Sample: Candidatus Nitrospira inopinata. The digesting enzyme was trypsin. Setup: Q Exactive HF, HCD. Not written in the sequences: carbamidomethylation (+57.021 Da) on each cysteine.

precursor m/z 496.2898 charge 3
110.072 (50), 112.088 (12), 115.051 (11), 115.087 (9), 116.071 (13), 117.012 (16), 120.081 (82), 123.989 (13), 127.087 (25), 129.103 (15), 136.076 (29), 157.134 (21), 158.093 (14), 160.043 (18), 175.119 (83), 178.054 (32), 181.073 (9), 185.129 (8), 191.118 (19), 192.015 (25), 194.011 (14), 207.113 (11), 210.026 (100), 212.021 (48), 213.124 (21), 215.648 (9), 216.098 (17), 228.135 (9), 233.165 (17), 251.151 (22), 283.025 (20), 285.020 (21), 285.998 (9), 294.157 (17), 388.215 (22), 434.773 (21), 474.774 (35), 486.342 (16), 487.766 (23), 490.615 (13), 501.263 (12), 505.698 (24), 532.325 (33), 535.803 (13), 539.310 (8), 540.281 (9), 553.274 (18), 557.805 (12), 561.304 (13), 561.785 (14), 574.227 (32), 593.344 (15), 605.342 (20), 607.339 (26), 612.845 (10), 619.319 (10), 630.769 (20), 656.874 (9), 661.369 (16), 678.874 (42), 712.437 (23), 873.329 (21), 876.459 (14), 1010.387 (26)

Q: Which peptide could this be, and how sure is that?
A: LFRSDRPELVVR
Match confidence: firm, 99%
Runners-up: none in contention

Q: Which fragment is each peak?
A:
175.12  y1
120.08  immonium F
678.87  y11-NH3 2+
607.34  b10 2+
712.44  y6
388.22  b6 2+
434.77  y7 2+
605.34  y10-NH3 2+
233.17  a2
486.34  y4
158.09  y1-NH3
490.62  prec-NH3 3+
535.80  y9 2+
557.81  b9 2+
112.09  immonium R-NH3
501.26  b8 2+
619.32  b5
656.87  b11 2+

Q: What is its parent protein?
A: Uncharacterized protein (NITINOP_1320, A0A0S4KPL8), residues 211 to 222.

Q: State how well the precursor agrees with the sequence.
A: Against the calculated m/z of 496.2878, the error is +4.0 ppm.

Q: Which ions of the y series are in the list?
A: y1, y4, y6, y7 and y9.